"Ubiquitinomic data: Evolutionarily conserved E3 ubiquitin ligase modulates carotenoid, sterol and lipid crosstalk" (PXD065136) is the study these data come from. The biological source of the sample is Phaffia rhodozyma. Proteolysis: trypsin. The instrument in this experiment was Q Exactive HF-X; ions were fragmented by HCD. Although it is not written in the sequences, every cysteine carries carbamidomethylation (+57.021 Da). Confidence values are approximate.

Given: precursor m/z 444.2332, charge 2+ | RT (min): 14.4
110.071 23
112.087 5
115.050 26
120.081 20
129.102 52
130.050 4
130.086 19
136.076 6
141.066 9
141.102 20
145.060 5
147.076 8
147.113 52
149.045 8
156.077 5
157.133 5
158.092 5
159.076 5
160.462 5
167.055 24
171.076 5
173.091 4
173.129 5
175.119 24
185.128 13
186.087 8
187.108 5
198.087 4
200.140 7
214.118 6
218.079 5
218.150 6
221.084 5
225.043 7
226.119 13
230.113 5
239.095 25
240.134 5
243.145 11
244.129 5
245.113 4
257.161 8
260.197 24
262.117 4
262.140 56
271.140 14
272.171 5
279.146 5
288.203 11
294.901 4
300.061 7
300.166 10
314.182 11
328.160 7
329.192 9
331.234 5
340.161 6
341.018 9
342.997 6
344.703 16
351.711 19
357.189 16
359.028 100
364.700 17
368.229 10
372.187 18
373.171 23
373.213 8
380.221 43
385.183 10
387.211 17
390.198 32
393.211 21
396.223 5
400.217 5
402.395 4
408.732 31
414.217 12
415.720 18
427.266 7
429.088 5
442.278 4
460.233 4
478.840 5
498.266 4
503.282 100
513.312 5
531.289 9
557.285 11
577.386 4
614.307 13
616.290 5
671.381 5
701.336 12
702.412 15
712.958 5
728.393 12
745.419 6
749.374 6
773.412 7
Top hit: NAQALQDK
Conf.: 99%
Modifications: none | Elemental formula: C36H62N12O14 | Precursor error: +1.1 ppm | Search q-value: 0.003 | Precursor neutral mass: 886.452 Da | Specificity: one end was not made by the enzyme | Residues the ladder does not order: Q3-A4
Assignments:
147.113: y1
262.140: y2
390.198: y3
503.282: y4
773.412: y7
387.211: y7++
186.087: b2
385.183: b4
498.266: b5
129.102: y1-H2O
130.086: y1-NH3
244.129: y2-H2O
245.113: y2-NH3
372.187: y3-H2O
373.171: y3-NH3
158.092: a2
357.189: a4
271.140: AQA internal